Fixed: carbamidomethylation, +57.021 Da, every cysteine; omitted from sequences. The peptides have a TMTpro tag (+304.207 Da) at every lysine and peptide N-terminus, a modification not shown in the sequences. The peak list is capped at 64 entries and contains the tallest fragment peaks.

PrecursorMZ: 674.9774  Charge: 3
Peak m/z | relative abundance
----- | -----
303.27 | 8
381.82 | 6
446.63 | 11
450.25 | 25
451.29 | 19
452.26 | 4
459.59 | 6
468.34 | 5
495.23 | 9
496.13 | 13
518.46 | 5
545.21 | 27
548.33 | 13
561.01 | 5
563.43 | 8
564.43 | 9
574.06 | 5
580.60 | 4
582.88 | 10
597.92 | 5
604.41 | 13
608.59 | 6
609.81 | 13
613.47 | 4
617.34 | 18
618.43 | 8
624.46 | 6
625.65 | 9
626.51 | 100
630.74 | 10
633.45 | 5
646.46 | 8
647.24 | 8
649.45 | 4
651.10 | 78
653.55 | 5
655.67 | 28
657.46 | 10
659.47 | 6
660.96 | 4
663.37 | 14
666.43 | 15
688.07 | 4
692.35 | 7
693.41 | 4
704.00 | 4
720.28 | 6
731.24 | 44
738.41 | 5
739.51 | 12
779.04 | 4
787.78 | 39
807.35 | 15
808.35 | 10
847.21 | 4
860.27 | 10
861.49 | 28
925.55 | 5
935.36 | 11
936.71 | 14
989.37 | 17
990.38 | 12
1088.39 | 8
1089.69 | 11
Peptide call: S(+79.97)QMEEVQDELFQR, very strong
Modified residues: phosphorylation on S1 | Molecular formula: C76[13C]7H133N20[15N]2O32PS | Bond coverage: 9 of 12 | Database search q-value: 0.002 | Protein match: Epidermal growth factor receptor kinase substrate 8 (Eps8, Q08509) | Measured neutral mass: 2021.910 Da | Stretches of unproven order: S1-M3, Q12-R13
Peak annotations: y2 = 303.27 | y3 = 450.25 | y4 = 563.43 | y5 = 692.35 | y6 = 807.35 | y7 = 935.36 | y7 2+ = 468.34 | y10 2+ = 647.24 | b3 = 731.24 | b4 = 860.27 | b5 = 989.37 | b6 = 1088.39 | b8 2+ = 666.43 | b10 2+ = 787.78 | b8-H3PO4 2+ = 617.34 | b8-H2O 2+ = 657.46 | b10-H3PO4 2+ = 738.41 | b6 2+ or y4-H2O = 545.21 | y6 M+1 = 808.35 | b5 M+1 = 990.38

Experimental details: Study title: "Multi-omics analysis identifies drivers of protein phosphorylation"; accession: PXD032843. The sample was taken from Mus musculus. Experimental condition: strain: Collaborative Cross strains (mixed in multiplex); material: kidney; treatment: fasted 6 hours; extract: Fe-NTA phosphopeptide enrichment; multiplexed samples: male and female mice of 58 Collaborative Cross strains plus pooled reference. Cleaved with Lys-C. Tandem mass spectra were obtained by CID. Fragments were measured at unit resolution, so match them within 0.5 m/z.